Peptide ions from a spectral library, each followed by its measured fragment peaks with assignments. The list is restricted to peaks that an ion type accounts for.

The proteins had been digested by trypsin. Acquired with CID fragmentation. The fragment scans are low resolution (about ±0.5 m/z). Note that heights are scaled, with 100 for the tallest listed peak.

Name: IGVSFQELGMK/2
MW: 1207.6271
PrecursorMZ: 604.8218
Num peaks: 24
270.2 6 b3
335.2 14 y3
357.2 3 b4
426.9 8 y7^2+
448.3 13 y4
449.2 4 y4 isotope
476.3 6 a5
510.8 9 y9-H2O^2+
519.7 27 y9^2+
632.4 4 b6
705.4 38 y6
706.5 13 y6 isotope
744.4 4 b7-NH3
761.5 9 b7
852.5 41 y7
853.4 9 y7 isotope
874.5 9 b8
921.4 4 y8-H2O
939.5 100 y8
940.4 22 y8 isotope
1038.5 12 y9
1062.5 7 b10
1095.6 28 y10
1096.5 7 y10 isotope
Chance of being right: 99%

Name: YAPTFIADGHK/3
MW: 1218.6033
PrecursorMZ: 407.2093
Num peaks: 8
207.1 10 a2
235.1 7 b2
329.4 6 y9^3+
484.4 5 y9-H2O^2+
493.5 100 y9^2+
527.4 4 y5
580.3 2 b5
787.4 1 y7
Chance of being right: 99%

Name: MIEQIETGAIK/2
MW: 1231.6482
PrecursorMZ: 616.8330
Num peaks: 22
217.1 29 a2
245.2 19 b2
371.3 6 y4-NH3
374.3 14 b3
388.4 14 y4
484.4 10 b4-H2O
489.3 32 y5
490.3 6 y5 isotope
731.4 56 y7
732.4 13 y7 isotope
744.4 11 b6
745.2 5 b6 isotope
841.4 9 y8-H2O
859.6 48 y8
860.5 11 y8 isotope
970.5 9 y9-H2O
973.5 7 b9
988.5 100 y9
989.5 31 y9 isotope
1086.6 13 b10
1087.5 6 b10 isotope
1101.6 6 y10
Chance of being right: 99%

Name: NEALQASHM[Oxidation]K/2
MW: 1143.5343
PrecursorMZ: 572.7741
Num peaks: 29
216.1 10 a2
226.1 24 b2-H2O
244.2 57 b2
294.2 33 y2
297.2 11 b3-H2O
298.2 22 b3-NH3
315.2 100 b3
359.4 11 y6^2+
411.3 12 b4-NH3
415.8 15 y7^2+
428.3 34 b4
431.3 24 y3
589.3 73 y5
590.3 16 y5 isotope
610.3 9 b6-NH3
627.3 13 b6
699.4 19 y6-H2O
700.4 45 y6-NH3
701.4 11 y6-NH3 isotope
717.4 79 y6
718.4 27 y6 isotope
830.5 71 y7
831.5 27 y7 isotope
833.5 10 b8-H2O
851.4 24 b8
901.5 73 y8
902.5 23 y8 isotope
998.5 11 b9
999.5 9 b9 isotope
Chance of being right: 99%